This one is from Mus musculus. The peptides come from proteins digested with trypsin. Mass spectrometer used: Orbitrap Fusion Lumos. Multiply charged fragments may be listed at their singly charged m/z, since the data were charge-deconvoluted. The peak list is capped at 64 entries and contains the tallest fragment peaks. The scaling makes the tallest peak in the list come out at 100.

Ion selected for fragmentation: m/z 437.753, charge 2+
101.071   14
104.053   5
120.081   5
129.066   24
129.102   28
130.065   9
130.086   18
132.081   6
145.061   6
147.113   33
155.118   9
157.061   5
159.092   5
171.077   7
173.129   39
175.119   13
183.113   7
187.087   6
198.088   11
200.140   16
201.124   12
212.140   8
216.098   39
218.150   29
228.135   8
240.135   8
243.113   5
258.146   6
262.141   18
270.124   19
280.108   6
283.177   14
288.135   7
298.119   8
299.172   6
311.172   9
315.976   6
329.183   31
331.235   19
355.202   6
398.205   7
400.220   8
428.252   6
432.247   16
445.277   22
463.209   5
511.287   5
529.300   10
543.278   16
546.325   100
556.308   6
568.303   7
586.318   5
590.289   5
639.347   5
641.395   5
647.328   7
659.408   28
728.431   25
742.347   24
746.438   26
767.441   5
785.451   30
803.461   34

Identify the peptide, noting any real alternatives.
AGSLTNLAK
Reliability: 99%
Other possibilities: none found

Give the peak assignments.
a2 at 101.07; b2 at 129.07; y1-H2O at 129.10; y1-NH3 at 130.09; GS internal at 145.06; y1 at 147.11; b3-H2O at 198.09; y2-H2O at 200.14; y2-NH3 at 201.12; b3 at 216.10; y2 at 218.15; NL internal at 228.14; GSL-H2O internal at 240.14; GSL internal at 258.15; NLA internal at 299.17; b4-H2O at 311.17; b4 at 329.18; y3 at 331.24; TNLA internal at 400.22; y4-NH3 at 428.25; y4 at 445.28; y5-NH3 at 529.30; y5 at 546.33; b7-H2O at 639.35; y6-H2O at 641.40; y6 at 659.41; y7-H2O at 728.43; y7 at 746.44; y8-H2O at 785.45; y8 at 803.46

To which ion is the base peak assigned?
Peak m/z 546.325 -> y5: the last 5 residues (TNLAK), charge 1+.

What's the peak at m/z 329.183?
The peak at m/z 329.183 belongs to b4, i.e. the first 4 residues (AGSL), charge 1+.